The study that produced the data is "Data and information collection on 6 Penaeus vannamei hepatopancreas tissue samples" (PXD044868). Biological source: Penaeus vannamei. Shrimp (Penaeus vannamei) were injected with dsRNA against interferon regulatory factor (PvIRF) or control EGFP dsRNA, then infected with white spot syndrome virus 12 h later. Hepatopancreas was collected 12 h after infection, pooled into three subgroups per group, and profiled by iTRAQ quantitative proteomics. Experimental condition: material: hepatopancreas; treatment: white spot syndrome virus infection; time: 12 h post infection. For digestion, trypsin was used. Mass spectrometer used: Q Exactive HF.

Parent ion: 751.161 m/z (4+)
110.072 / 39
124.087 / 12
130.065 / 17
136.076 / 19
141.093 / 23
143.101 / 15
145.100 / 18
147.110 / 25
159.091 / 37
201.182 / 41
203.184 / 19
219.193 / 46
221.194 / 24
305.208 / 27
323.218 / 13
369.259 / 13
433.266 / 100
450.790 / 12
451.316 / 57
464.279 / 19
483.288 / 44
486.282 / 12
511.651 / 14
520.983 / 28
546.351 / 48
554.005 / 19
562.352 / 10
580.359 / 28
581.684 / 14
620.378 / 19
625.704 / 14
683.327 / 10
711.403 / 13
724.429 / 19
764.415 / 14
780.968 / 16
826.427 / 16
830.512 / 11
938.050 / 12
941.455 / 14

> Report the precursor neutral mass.
It comes to 3000.615 Da, via (m/z − 1.00728) × 4.

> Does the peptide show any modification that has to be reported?
Yes, specifically an iTRAQ 8-plex tag on the N-terminus, an iTRAQ 8-plex tag on K1 and an iTRAQ 8-plex tag on K17.

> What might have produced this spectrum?
(itraq8)-K(itraq8)YPIEHGIITNWDDMEK(itraq8) (0.99)

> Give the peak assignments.
451.316 is y1 | 580.359 is y2 | 711.403 is y3 | 826.427 is y4 | 941.455 is y5 | 369.259 is b1 2+ | 450.790 is b2 2+ | 620.378 is b5 2+ | 830.512 is b9 2+ | 554.005 is b9 3+ | 938.050 is b11 2+ | 625.704 is b11 3+ | 764.415 is b14 3+ | 562.352 is y2-H2O | 110.072 is imm(H) | 136.076 is imm(Y) | 159.091 is imm(W)

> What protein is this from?
Cardiac muscle actin (C7M84_001131, A0A3R7N8I3), residues 424 to 440; it is shared, with other genes numbering 94.

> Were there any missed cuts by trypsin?
1 altogether: after K1.

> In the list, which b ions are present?
b1, b2, b5, b9, b11 and b14.